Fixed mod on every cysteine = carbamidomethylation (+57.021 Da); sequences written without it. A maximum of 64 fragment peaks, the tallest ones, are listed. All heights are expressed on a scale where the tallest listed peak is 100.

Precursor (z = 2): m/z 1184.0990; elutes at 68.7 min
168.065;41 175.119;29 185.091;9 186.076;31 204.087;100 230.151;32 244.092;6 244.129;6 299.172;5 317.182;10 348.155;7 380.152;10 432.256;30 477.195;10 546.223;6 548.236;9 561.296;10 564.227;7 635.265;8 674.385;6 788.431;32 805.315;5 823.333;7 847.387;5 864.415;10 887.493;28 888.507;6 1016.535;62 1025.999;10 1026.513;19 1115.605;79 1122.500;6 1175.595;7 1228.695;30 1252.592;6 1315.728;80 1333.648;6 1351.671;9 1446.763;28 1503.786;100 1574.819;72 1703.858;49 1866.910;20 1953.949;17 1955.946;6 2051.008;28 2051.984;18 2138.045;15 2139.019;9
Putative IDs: {"TKSPSYEAGMSIVEVNLETGVR": 0.99}
Elemental formula: C101H167N27O36S | Calculated mass: 2366.1788 Da | Precursor error: +2.0 ppm | Explained intensity: 75% | Cleavages seen: 18 of 21 | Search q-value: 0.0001 | From protein: NTR domain-containing protein (DPMN_172131, A0A9D4E2J1) | Species: Dreissena polymorpha
Fragment assignments: y1+ at 175.119; y4+ at 432.256; y5+ at 561.296; y6+ at 674.385; y7+ at 788.431; y8+ at 887.493; y9+ at 1016.535; y10+ at 1115.605; y11+ at 1228.695; y12+ at 1315.728; y13+ at 1446.763; y14+ at 1503.786; y15+ at 1574.819; y16+ at 1703.858; y17+ at 1866.910; y18+ at 1953.949; y19+ at 2051.008; y19++ at 1025.999; y20+ at 2138.045; b2+ at 230.151; b3+ at 317.182; b8+ at 864.415; b12+ at 1252.592; b13+ at 1351.671; b3-H2O+ at 299.172; b8-NH3+ at 847.387; b13-H2O+ at 1333.648; precursor-NH3++ at 1175.595; int(SP) at 185.091; int(PSY) at 348.155; int(PSYE) at 477.195; int(PSYEA) at 548.236

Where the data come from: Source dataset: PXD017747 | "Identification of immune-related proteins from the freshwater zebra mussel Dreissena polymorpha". Sample species: Dreissena polymorpha. Protease: trypsin. Measured on Q Exactive HF.